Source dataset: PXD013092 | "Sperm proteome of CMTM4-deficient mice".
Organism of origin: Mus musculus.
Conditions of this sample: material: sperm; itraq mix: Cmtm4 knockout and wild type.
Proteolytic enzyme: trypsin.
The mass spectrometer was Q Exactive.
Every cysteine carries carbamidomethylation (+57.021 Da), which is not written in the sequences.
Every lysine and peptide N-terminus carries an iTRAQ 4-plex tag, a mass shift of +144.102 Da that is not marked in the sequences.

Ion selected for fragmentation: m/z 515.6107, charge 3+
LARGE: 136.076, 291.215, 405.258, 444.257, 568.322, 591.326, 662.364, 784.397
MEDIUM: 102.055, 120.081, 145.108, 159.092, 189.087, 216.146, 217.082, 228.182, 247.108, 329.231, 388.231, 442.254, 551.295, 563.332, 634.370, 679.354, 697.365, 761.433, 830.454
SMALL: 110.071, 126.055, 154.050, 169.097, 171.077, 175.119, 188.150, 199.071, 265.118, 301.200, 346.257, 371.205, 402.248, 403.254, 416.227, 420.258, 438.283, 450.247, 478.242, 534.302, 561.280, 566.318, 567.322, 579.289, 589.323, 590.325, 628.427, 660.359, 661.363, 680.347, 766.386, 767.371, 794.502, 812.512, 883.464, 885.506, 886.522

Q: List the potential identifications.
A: ALDFAVSEYNK
Confidence: 99%

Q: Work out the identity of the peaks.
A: b3 = 444.257; b5 = 662.364; b4 = 591.326; y3 = 568.322; y2 = 405.258; y1 = 291.215; y5 = 784.397; Y immonium = 136.076; a4 = 563.332; y2-NH3 = 388.231; y4 = 697.365; tag ion = 145.108; int SE-CO = 189.087; int SE = 217.082; b2 = 329.231; b1 = 216.146; b7-H2O = 830.454; F immonium = 120.081; b6 = 761.433; y4-H2O = 679.354; a5 = 634.370; E immonium = 102.055; y8^2 = 551.295; y5-H2O = 766.386; y5-NH3 = 767.371; int SE-H2O = 199.071; a1 = 188.150; y6 = 883.464